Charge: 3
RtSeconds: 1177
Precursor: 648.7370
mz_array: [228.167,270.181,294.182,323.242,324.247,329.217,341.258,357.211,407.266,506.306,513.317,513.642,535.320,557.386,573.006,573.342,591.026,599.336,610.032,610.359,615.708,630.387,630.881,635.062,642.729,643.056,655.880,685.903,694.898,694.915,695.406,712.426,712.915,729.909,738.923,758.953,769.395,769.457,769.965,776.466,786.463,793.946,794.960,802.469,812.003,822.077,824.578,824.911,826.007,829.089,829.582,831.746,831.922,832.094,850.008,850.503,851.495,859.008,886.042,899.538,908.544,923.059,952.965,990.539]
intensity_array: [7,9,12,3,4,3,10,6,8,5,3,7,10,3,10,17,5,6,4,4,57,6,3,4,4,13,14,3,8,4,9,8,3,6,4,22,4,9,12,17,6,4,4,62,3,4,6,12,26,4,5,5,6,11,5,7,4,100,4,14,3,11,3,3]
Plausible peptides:
1) VKLSKEAKQRLQQLFK	90%
Modified residues: none; Precursor error: +10.9 ppm; Matched intensity: 73%; Backbone bonds with an ion: 11 of 15; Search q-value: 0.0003; Neutral mass: 1943.189 Da
What each peak is: b2 at 228.167 | b5-NH3²⁺ at 270.181 | y2 at 294.182 | b3-H2O at 323.242 | int KLS at 329.217 | b3 at 341.258 | y3 at 407.266 | y4 at 535.320 | y14³⁺ at 573.006 | y14³⁺ 13C at 573.342 | y15³⁺ at 615.708 | y10²⁺ at 630.387 | p-H2O³⁺ at 642.729 | p-NH3³⁺ at 643.056 | y11-H2O²⁺ at 685.903 | y11²⁺ at 694.898 | y11²⁺ 13C at 695.406 | y12²⁺ at 758.953 | b13²⁺ at 769.457 | b13²⁺ 13C at 769.965 | y6 at 776.466 | y13-NH3²⁺ at 793.946 | y13²⁺ at 802.469 | b14²⁺ at 826.007 | y14-H2O²⁺ at 850.008 | y14-NH3²⁺ at 850.503 | y14²⁺ at 859.008 | b15²⁺ at 899.538 | y15²⁺ at 923.059

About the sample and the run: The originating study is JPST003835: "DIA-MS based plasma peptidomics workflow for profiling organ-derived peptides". This sample is of Mus musculus origin. Experimental condition: material: hippocampus; extract: endogenous peptide extract. The experiment did not involve protease digestion of the sample. Instrument | timsTOF HT.